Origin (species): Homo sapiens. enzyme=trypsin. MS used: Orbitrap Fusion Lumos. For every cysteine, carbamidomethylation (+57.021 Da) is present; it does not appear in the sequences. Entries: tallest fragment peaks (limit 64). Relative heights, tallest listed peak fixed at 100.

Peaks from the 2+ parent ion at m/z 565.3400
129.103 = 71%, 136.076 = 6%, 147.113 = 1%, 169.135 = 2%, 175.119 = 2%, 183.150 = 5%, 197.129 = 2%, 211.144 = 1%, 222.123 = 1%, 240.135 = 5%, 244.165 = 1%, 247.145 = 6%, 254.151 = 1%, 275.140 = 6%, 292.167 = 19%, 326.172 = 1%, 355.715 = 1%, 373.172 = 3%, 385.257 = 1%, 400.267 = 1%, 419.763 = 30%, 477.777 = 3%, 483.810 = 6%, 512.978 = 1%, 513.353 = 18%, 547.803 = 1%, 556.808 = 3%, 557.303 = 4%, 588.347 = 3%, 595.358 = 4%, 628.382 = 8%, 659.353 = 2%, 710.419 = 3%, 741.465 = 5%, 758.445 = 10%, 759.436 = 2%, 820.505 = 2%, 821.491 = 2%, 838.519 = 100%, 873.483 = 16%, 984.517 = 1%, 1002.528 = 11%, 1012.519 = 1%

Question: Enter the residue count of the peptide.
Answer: Peptide length = 9 residues.

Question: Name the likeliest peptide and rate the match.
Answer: YKPLDLRPK
ID confidence: confident

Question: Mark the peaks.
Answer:
ion	m/z
y7+	838.519
y1-H2O+	129.103
y7++	419.763
b2+	292.167
y4+	513.353
y5+	628.382
y8++	483.810
imm(Y)	136.076
b2-NH3+	275.140
y6+	741.465
int. PL-CO	183.150
int. PLDLR	595.358
y7-H2O+	820.505
y7-NH3+	821.491
int. PLD	326.172
int. PL	211.144
y3+	400.267
y1+	147.113
y2+	244.165

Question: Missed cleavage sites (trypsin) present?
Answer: No missed sites.